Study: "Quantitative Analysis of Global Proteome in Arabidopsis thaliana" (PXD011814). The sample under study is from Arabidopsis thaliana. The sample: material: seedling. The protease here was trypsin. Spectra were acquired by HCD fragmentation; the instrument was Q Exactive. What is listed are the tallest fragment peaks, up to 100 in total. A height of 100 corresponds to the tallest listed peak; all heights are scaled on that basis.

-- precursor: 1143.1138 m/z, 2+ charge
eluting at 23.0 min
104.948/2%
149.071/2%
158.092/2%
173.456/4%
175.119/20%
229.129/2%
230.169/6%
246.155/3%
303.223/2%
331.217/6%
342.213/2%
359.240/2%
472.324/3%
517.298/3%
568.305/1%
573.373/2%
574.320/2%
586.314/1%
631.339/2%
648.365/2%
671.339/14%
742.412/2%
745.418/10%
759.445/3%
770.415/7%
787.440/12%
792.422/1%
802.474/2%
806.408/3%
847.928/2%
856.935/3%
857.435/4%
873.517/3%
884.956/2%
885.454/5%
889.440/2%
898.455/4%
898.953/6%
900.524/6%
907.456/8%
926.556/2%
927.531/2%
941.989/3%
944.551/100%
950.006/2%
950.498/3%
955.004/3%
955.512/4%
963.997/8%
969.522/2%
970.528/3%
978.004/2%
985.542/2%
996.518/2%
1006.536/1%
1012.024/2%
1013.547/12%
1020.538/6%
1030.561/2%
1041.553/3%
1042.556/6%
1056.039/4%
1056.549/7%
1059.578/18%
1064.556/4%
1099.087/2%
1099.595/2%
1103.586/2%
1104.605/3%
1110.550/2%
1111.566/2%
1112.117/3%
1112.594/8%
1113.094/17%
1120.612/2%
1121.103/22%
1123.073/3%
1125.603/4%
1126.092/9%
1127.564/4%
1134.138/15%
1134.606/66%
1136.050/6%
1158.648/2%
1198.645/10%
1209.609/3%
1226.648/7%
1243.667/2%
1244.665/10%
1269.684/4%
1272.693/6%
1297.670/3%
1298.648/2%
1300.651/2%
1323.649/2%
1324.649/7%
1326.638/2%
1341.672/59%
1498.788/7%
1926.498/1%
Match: [+229.1629]-TWGGRPENVN[+0.9840]AAQTTLLAR
Assignment confidence: 0.99
Next best: none found
Cleavages seen: 17 of 18
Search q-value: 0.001
Species: Arabidopsis thaliana
Neutral mass: 2284.213 Da
Matched peaks: y(9) (944.551), parent-NH3^2+ (1134.606), b(10) (1341.672), y(1) (175.119), y(10) (1059.578), b(10)^2+ (671.339), b(7) (1013.547), b(5) (787.440), a(9) (1198.645), b(16)^2+ (963.997), b(15)^2+ (907.456), b(5)-NH3 (770.415), b(10)-NH3 (1324.649), y(14) (1498.788), b(9) (1226.648), intact tag (230.169), b(15)-NH3^2+ (898.953), b(1) (331.217), b(17)^2+ (1020.538), y(12) (1272.693), y(10)-NH3 (1042.556), y(17)^2+ isotope (885.454), b(8) (1127.564), b(16)-H2O^2+ isotope (955.512), b(14)^2+ isotope (857.435), b(15)-H2O^2+ (898.455), b(9)-NH3 (1209.609), b(14)^2+ (856.935), y(8) (873.517), y(2) (246.155), b(16)-H2O^2+ (955.004), b(2) (517.298), b(13)^2+ (806.408), a(5) (759.445), y(4) (472.324), y(3) (359.240), y(17)^2+ (884.956), a(1) (303.223), b(7)-NH3 (996.518), y(3)-NH3 (342.213), y(9)-NH3 (927.531), b(8)-NH3 (1110.550), y(2)-NH3 (229.129), y(5) (573.373), y(1)-NH3 (158.092), y(11) (1158.648), b(3) (574.320), a(7) (985.542), b(14)-H2O^2+ (847.928), b(10)-H2O (1323.649), y(18)^2+ (978.004), b(4) (631.339), y(7) (802.474), b(17)-NH3^2+ (1012.024)